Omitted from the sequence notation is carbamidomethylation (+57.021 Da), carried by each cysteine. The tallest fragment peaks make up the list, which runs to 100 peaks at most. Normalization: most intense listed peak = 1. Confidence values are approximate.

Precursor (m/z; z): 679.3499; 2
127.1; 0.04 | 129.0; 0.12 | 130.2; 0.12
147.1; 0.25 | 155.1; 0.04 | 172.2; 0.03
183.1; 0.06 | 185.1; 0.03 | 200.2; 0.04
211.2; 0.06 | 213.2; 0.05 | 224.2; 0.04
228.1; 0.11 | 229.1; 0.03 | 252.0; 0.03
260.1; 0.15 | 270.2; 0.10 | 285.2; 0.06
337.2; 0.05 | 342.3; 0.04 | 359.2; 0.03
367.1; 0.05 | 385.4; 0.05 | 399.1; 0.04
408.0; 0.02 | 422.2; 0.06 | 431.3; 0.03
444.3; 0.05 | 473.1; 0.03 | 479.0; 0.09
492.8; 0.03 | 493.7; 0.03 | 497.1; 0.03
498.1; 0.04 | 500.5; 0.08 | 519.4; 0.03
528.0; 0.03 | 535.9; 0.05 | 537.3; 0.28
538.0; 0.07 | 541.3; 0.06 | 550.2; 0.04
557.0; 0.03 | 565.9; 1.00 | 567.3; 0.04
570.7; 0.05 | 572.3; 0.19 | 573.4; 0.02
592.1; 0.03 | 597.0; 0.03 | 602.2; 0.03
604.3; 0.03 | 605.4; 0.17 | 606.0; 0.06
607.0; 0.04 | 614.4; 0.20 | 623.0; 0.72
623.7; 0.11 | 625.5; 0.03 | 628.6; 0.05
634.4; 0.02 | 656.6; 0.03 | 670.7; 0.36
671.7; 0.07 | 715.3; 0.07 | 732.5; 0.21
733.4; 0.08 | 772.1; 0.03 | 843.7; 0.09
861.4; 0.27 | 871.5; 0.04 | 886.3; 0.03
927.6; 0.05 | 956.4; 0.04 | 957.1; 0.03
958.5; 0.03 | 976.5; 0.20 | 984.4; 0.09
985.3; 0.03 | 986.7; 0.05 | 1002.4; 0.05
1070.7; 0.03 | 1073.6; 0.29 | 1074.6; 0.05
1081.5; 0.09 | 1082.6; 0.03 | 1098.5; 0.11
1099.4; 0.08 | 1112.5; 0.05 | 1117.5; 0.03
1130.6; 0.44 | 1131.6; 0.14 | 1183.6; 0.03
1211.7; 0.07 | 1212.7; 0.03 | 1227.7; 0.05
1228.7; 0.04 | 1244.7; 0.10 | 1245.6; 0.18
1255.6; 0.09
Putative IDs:
* INGPDECGRVIK: 0.99
PTMs: only the fixed ones | Elemental formula: C56H96N18O19S | Calculated mass: 1356.6820 Da | Precursor mass error: +2.4 ppm | Bonds covered: 10 of 11 | Observed mass: 1356.685 Da | Residues whose order the peaks leave open: G8-R9
Peak assignments: y1 at 147.1, y2 at 260.1, y3 at 359.2, y5 at 572.3, y6 at 732.5, y7 at 861.4, y7++ at 431.3, y8 at 976.5, y9 at 1073.6, y9++ at 537.3, y10 at 1130.6, y10++ at 565.9, y11 at 1244.7, y11++ at 623.0, b2 at 228.1, b3 at 285.2, b10 at 1098.5, b11 at 1211.7, y1-H2O at 129.0, y1-NH3 at 130.2, y3-NH3 at 342.3, y8-H2O at 958.5, y10-H2O at 1112.5, y11-NH3 at 1227.7, b10-NH3 at 1081.5, a2 at 200.2, a11 at 1183.6, prec-H2O++ at 670.7, y5 M+1 at 573.4, y6 M+1 at 733.4, y9 M+1 at 1074.6, b10-NH3 M+1 at 1082.6, b10 M+1 at 1099.4, y10 M+1 at 1131.6, b11 M+1 at 1212.7, y11-NH3 M+1 at 1228.7

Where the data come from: Sampled organism(s): Sus scrofa domesticus. Extracellular vesicles isolated by differential ultracentrifugation and 0.22 µm filtration; lysed in 8 M urea, trypsin digested; nano-LC C18 75 min gradient on UltiMate 3000 coupled to Orbitrap Fusion Lumos, positive mode, data-dependent acquisition. Sample conditions: strain: Duroc; material: seminal plasma extracellular vesicles; method: nano-LC C18, Orbitrap Fusion Lumos, positive mode, data-dependent acquisition. Digest: trypsin. The fragmentation method was HCD. Fragment m/z values are accurate only to about 0.5.